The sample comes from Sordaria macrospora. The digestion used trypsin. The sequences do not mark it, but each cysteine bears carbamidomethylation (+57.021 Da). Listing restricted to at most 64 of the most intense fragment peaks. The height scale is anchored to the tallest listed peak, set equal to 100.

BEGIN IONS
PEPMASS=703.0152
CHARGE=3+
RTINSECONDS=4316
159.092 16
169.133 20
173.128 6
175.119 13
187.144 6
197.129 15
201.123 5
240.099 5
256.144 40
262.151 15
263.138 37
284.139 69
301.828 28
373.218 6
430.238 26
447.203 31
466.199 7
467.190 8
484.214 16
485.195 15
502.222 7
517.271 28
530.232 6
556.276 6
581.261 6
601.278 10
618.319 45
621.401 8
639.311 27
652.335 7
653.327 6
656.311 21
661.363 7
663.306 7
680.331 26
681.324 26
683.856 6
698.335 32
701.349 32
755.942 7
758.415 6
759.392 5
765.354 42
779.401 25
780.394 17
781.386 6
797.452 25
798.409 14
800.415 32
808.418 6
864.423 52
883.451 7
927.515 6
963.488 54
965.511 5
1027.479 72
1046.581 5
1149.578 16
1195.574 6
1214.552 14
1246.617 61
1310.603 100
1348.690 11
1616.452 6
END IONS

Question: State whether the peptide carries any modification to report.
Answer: Yes, oxidation on M13.

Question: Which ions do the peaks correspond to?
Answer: 175.119 = y1, 373.218 = y3, 430.238 = y4, 517.271 = y5, 618.319 = y6, 765.354 = y7, 864.423 = y8, 1027.479 = y9, 1310.603 = y11, 502.222 = b5, 698.335 = b7, 963.488 = y9-CH4SO, 1246.617 = y11-CH4SO, 240.099 = b2-NH3, 484.214 = b5-H2O, 485.195 = b5-NH3, 581.261 = b6-H2O, 680.331 = b7-H2O, 681.324 = b7-NH3, 779.401 = b8-H2O, 780.394 = b8-NH3, 169.133 = int. PV-CO, 197.129 = int. PV, 256.144 = int. PW-CO, 263.138 = int. YV, 284.139 = int. PW, 447.203 = int. PWY, 159.092 = Imm-W

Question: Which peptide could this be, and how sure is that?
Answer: {"QQTGSPVVPWYVM[+15.9949]TSGPTR": "99%"}

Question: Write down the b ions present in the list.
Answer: b5 and b7.

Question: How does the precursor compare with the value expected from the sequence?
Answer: Theoretical m/z = 703.0141, thus error = +1.6 ppm.

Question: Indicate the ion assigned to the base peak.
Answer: m/z 1310.603 is due to y11, that is, the last 11 residues (PWYVMTSGPTR), charge 1+.